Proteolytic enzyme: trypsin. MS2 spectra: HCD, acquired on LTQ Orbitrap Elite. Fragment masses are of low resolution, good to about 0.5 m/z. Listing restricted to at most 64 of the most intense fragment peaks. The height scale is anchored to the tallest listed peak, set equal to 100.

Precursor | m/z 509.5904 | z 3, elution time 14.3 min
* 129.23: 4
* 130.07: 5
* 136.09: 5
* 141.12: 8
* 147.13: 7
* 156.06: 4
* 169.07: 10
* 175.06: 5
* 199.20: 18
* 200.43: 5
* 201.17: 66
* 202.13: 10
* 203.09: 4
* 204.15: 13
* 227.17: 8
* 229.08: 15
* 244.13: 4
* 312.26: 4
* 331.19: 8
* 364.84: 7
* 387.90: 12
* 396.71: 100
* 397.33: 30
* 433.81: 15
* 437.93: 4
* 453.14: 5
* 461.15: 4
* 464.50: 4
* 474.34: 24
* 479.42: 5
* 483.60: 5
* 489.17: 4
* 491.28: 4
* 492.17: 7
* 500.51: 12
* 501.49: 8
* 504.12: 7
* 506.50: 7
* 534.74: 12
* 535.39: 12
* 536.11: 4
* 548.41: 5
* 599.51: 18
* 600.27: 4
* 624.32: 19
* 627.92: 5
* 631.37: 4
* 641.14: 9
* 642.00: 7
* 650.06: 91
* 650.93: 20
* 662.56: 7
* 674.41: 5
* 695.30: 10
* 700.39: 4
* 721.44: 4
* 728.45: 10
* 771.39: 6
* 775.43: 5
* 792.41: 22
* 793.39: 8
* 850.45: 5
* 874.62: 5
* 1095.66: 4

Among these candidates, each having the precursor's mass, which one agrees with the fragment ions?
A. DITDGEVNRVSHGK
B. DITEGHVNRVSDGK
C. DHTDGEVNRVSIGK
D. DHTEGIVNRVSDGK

Best fit: B
Count of matched b and y ions: 8 for A, 14 for B, 5 for C and 10 for D.

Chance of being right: 99%
Peak annotations: 147.13 is y1; 204.15 is y2; 331.19 is y6^2; 775.43 is y7; 874.62 is y8; 437.93 is y8^2; 506.50 is y9^2; 534.74 is y10^2; 599.51 is y11^2; 650.06 is y12^2; 229.08 is b2; 662.56 is b12^2; 130.07 is y1-17; 201.17 is a2; 433.81 is b8^2 or y12^3